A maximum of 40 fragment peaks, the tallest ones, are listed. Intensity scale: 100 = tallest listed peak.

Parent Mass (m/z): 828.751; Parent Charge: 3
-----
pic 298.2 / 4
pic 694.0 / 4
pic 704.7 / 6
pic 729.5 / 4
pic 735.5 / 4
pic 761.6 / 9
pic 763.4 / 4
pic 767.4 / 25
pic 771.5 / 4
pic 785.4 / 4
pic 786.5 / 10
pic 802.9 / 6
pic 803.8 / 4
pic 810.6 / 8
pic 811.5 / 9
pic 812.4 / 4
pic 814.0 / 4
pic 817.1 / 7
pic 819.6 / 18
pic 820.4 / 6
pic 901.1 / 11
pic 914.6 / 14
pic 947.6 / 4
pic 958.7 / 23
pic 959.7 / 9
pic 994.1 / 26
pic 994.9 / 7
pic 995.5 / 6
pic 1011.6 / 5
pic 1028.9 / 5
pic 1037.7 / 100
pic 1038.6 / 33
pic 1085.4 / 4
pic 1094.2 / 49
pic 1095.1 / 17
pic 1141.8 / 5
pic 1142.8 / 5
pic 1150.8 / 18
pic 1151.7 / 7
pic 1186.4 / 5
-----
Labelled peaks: y8 (914.6), y15^2+ (901.1), y16^2+ +D (958.7), y17^2+ +A (994.1), y18^2+ +S (1037.7), y19^2+ +L (1094.2), y20^2+ +I (1150.8), y20^3+ (767.4), y21^2+ +A (1186.4), b3 +IAI (298.2), b17^2+ (947.6), b18^2+ +Q (1011.6), y20-18^3+ (761.6), a8 (771.5)
Call: IAILSADDNYHTQQPLIQDSNK - 0.99
PTMs: none
Monoisotopic mass: 2483.2292 Da
Share of listed intensity explained: 60%
Order not fixed by the main ion series: D8-Q14, P15-I17, D19-K22

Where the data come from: Species listed for the study: Bathymodiolus thermophilus and Bathymodiolus azoricus. Experimental condition: material: gill tissue. Proteolytic enzyme: trypsin. Fragments were measured at unit resolution, so match them within 0.5 m/z.